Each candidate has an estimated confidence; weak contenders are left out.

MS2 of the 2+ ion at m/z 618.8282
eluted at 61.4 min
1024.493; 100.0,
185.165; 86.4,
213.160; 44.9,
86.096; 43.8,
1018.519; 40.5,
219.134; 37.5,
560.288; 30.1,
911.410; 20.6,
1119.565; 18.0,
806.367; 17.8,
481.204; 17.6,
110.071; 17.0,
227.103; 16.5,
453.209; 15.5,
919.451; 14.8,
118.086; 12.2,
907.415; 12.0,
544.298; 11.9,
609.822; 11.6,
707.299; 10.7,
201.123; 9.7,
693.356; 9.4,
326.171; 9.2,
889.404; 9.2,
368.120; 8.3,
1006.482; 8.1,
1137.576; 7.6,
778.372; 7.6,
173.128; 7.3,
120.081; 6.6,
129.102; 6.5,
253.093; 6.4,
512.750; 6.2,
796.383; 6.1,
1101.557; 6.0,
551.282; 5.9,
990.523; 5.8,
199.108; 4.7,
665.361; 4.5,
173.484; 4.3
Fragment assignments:
m/z 118.086: y1 +V
m/z 219.134: y2 +T
m/z 544.298: y5 +PEV
m/z 796.383: y7 +DH
m/z 911.410: y8 +D
m/z 1024.493: y9 +I
m/z 512.750: y9²⁺
m/z 1137.576: y10 +I
m/z 213.160: b2 +VI
m/z 693.356: b6
m/z 919.451: b8 +PE
m/z 1018.519: b9 +V
m/z 1119.565: b10 +T
m/z 560.288: b10²⁺
m/z 201.123: y2-H2O
m/z 778.372: y7-H2O
m/z 1006.482: y9-H2O
m/z 1101.557: b10-H2O
m/z 551.282: b10-H2O²⁺
m/z 185.165: a2
m/z 665.361: a6
m/z 990.523: a9
m/z 609.822: parent-H2O²⁺
m/z 199.108: internal PE-CO
m/z 227.103: internal PE
m/z 253.093: internal DH
m/z 326.171: internal PEV
m/z 368.120: internal DDH
m/z 481.204: internal IDDH
m/z 86.096: imm. L/I
m/z 110.071: imm. H
Proposed peptide: VIIDDHPEVTV
Confidence: very high
Lower-ranked matches: none close
Modifications: none
Theoretical neutral mass: 1235.6398 Da
Mass error: +1.7 ppm
Matched intensity: 88%
Backbone bonds with an ion: 8 of 10
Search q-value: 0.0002
Taxon: Homo sapiens
Measured neutral mass: 1235.642 Da

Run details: The sample derives from Homo sapiens. Sample conditions: run type: fraction series; strain: SK-N-MC expressing HLA-A*02:01; material: cells; health: Ewing sarcoma; treatment: interferon gamma; dose: 100 IU/mL; time: 24 h; extract: HLA class I peptides (bb7.2 immunoprecipitation); fraction: 9. Take into account that no protease digestion was applied to these peptides. Spectra were acquired by HCD fragmentation; the instrument was Orbitrap Fusion.